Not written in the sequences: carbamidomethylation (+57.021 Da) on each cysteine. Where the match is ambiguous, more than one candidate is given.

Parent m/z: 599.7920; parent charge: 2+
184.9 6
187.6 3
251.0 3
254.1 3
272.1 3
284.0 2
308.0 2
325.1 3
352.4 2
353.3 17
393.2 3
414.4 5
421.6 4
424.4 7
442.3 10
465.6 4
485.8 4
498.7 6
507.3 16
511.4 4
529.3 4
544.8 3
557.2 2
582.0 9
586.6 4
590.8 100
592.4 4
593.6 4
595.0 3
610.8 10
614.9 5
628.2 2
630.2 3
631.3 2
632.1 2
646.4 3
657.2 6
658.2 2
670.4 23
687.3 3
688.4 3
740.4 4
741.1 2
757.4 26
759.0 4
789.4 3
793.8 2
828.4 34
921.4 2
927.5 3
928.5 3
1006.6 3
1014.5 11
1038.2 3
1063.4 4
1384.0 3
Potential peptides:
* IASVASYNSMR (prob. 99%)
Mass error: -9.8 ppm
Explained intensity: 67%
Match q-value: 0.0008
Stretches of unproven order: I1-A2, S9-R11
Fragment assignments: 590.8 (prec-H2O++); 828.4 (y7); 757.4 (y6); 670.4 (y5); 353.3 (b4-H2O); 507.3 (y4); 1014.5 (y9); 442.3 (b5); 424.4 (b5-H2O); 414.4 (a5); 511.4 (b6-H2O); 740.4 (y6-NH3); 529.3 (b6); 927.5 (y8); 272.1 (b3); 393.2 (y3); 789.4 (b8-NH3); 1006.6 (b10-H2O)

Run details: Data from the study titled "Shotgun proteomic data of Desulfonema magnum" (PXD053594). Origin (species): Desulfonema magnum str. Montpellier. Sample details: material: cells; medium: benzoate; extract: whole-cell lysate, in-solution tryptic digest (shotgun). Proteolytic enzyme: trypsin. Source instrument: Bruker Daltonics amaZon series. Low-resolution MS/MS; allow 0.5 m/z on fragment masses.